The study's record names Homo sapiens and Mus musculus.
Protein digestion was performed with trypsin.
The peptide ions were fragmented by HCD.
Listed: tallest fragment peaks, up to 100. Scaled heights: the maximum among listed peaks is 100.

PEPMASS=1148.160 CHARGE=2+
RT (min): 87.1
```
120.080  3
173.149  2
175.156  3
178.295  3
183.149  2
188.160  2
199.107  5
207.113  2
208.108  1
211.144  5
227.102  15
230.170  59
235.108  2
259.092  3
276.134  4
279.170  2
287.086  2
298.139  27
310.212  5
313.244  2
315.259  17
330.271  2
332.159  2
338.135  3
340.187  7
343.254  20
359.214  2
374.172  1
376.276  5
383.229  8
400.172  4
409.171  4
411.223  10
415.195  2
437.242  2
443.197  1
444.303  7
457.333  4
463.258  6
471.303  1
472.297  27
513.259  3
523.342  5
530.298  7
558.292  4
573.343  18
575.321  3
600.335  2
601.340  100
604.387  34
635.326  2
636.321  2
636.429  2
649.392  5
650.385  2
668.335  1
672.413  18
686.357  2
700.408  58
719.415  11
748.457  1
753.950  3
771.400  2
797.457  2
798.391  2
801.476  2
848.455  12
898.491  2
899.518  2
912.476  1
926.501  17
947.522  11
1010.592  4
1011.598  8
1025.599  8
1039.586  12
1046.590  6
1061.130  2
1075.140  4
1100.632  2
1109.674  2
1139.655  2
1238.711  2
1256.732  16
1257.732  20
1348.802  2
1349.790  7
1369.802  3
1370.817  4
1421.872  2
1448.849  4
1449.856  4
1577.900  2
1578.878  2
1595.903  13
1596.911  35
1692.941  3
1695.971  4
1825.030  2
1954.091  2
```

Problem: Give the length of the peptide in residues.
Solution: The peptide has 16 residues.

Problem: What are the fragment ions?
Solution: int. LP-CO 183.149, int. PE-CO 199.107, int. LP 211.144, int. PE 227.102, intact tag 230.170, int. EE 259.092, int. PLV 310.212, a1 315.259, int. PEL 340.187, b1 343.254, int. PELP 437.242, a2 444.303, int. K[TMT6plex]V 457.333, b2 472.297, a3 573.343, b3 601.340, y3 604.387, int. PELPLV 649.392, a4 672.413, b4 700.408, y4 719.415, b5 797.457, y5 848.455, b6 926.501, y6 947.522, a7 1011.598, b7 1039.586, y7 1046.590, parent-NH3 2+ 1139.655, y9-H2O 1238.711, y9 1256.732, y9 M+1 1257.732, b10 1348.802, y10 1369.802, y12-H2O 1577.900, y12-NH3 1578.878, y12 1595.903

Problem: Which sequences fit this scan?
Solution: [TMT6plex]-IEEVPELPLVVEDK[TMT6plex]VE (confidence 0.99)